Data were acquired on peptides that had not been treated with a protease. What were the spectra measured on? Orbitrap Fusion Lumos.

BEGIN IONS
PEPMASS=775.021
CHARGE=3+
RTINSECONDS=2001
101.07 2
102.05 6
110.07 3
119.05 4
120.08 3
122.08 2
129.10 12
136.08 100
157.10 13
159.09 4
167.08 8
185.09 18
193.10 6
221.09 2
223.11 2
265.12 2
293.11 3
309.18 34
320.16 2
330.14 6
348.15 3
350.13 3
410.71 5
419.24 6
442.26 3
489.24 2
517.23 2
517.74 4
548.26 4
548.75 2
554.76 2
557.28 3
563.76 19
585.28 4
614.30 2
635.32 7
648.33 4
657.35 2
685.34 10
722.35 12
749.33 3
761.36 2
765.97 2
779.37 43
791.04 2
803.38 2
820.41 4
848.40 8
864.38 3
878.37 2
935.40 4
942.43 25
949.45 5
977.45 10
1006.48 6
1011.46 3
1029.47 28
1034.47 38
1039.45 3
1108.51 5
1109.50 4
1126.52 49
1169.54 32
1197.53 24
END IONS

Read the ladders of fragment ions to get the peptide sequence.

The precursor at m/z 775.021 with charge 3+ has a neutral mass of 2322.041 Da.

y-ion ladder, read starting at the C-terminus, from H2O plus a proton (19.018):
y 419.24: +400.22 = an unresolved gap
y 635.32: +216.08 = a gap that could be C + L/I, or D + T, or E + S
y 722.35: +87.03 = S
y 779.37: +57.02 = G
y 942.43: +163.06 = Y
y 1029.47: +87.04 = S
y 1126.52: +97.05 = P
Difference between MH+ and the last y ion: 1196.53 = an unresolved gap

b series, reading in from the N-terminus, initial value a proton (1.007):
b 442.26: +441.25 = an unresolved gap
b 557.28: +115.02 = D
b 614.30: +57.02 = G
b 685.34: +71.04 = A
b 848.40: +163.06 = Y
b 977.45: +129.05 = E
b 1034.47: +57.02 = G
b 1197.53: +163.06 = Y

Combined: [gap 441.25]DGAYEGYPSYGS[gap 216.08][gap 400.22]. These steps give only the mass of each gap.

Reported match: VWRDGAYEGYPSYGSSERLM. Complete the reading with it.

Gap 441.25 -> VWR (441.249)
Gap 216.08 -> SE (216.075)
Gap 400.22 -> RLM (400.226)
Calculated mass 2322.038 Da; observed 2322.041 Da.

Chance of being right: 0.99
Ion assignments: {"102.05": "immonium E", "136.08": "immonium Y", "157.10": "internal-PS-CO", "159.09": "immonium W", "167.08": "internal-PS-H2O", "185.09": "internal-PS", "193.10": "internal-GY-CO", "221.09": "internal-GY", "265.12": "internal-YE-CO", "293.11": "internal-YE", "330.14": "internal-YPS-H2O", "348.15": "internal-YPS", "350.13": "internal-YEG", "419.24": "y3", "442.26": "b3", "517.74": "b9 2+", "554.76": "y10-H2O 2+", "557.28": "b4", "563.76": "y10 2+", "614.30": "b5", "635.32": "y5", "657.35": "a6", "685.34": "b6", "722.35": "y6", "761.36": "y7-H2O", "779.37": "y7", "820.41": "a7", "848.40": "b7", "942.43": "y8", "949.45": "a8", "977.45": "b8", "1006.48": "a9", "1011.46": "y9-H2O", "1029.47": "y9", "1034.47": "b9", "1108.51": "y10-H2O", "1109.50": "y10-NH3", "1126.52": "y10", "1169.54": "a10", "1197.53": "b10"}